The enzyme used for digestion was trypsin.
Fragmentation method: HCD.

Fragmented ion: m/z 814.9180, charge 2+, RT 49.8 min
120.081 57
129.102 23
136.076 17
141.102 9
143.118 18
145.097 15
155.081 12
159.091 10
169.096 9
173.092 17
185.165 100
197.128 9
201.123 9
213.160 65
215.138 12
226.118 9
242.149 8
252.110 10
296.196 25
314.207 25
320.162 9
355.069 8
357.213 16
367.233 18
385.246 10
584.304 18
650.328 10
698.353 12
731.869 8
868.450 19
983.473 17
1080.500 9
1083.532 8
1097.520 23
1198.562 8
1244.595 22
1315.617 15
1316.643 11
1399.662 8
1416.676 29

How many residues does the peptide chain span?
Length: 15 residues.

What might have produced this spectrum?
VITAFNDGLNHLDSL
Assignment confidence: very strong, 99%

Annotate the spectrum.
immonium F	120.08
int. TA-CO	145.10
int. TA-H2O	155.08
int. TA	173.09
a2	185.17
int. IT-H2O	197.13
y2-H2O	201.12
b2	213.16
int. IT	215.14
int. NH	252.11
b3-H2O	296.20
b3	314.21
int. TAF	320.16
b4-H2O	367.23
b4	385.25
y5	584.30
y6	698.35
y8	868.45
y9	983.47
y10-NH3	1080.50
y10	1097.52
y11	1244.60
y12	1315.62
y13-NH3	1399.66
y13	1416.68

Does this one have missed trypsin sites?
There are none.

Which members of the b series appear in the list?
b2, b3 and b4.